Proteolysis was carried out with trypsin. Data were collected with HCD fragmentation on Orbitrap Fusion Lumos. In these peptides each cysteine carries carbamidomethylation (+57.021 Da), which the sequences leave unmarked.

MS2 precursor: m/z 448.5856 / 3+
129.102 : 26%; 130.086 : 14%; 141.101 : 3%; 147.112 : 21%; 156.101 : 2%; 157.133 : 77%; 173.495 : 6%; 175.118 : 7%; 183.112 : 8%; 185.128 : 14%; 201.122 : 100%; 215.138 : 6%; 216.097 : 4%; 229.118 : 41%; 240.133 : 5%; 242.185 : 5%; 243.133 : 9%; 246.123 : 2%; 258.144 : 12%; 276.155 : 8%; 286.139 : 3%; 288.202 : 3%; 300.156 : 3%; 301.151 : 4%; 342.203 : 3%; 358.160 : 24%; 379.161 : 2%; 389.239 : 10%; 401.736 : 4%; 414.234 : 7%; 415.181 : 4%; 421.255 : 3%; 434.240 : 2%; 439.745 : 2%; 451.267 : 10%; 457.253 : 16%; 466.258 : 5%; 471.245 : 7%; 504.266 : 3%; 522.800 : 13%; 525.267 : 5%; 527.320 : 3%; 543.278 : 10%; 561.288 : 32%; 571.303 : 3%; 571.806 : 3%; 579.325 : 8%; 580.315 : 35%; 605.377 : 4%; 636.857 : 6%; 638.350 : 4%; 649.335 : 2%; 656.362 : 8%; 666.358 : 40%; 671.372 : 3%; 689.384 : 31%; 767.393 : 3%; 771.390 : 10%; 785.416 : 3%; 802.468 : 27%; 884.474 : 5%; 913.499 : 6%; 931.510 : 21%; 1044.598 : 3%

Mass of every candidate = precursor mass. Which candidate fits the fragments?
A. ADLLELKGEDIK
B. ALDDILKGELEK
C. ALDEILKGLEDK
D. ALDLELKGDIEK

It is D, ALDLELKGDIEK. The counts of b and y ions that match are 12 for A, 10 for B, 12 for C and 16 for D.

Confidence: very high
Peak annotations:
| m/z | ion |
|---|---|
| 201.122 | LD-CO internal |
| 157.133 | a2 |
| 229.118 | LD internal |
| 580.315 | y10(2+) |
| 561.288 | y5 |
| 689.384 | y6 |
| 802.468 | y7 |
| 129.102 | y1-H2O |
| 358.160 | DLE internal |
| 147.112 | y1 |
| 931.510 | y8 |
| 457.253 | y8-H2O(2+) |
| 185.128 | b2 |
| 130.086 | y1-NH3 |
| 522.800 | y9(2+) |
| 258.144 | y2-H2O |
| 389.239 | y3 |
| 543.278 | y5-H2O |
| 243.133 | LE internal |
| 276.155 | y2 |
| 414.234 | LKGD internal |
| 471.245 | LDLE internal |
| 636.857 | y11(2+) |
| 215.138 | LE-CO internal |
| 913.499 | y8-H2O |
| 466.258 | y8(2+) |
| 242.185 | LK internal |
| 401.736 | y7(2+) |
| 415.181 | GDIE internal |
| 301.151 | KGD internal |
| 300.156 | b3 |
| 671.372 | y6-H2O |
| 1044.598 | y9 |
| 504.266 | y4 |
| 571.806 | y10-NH3(2+) |
| 286.139 | GDI internal |
| 571.303 | y10-H2O(2+) |
| 342.203 | LDL internal |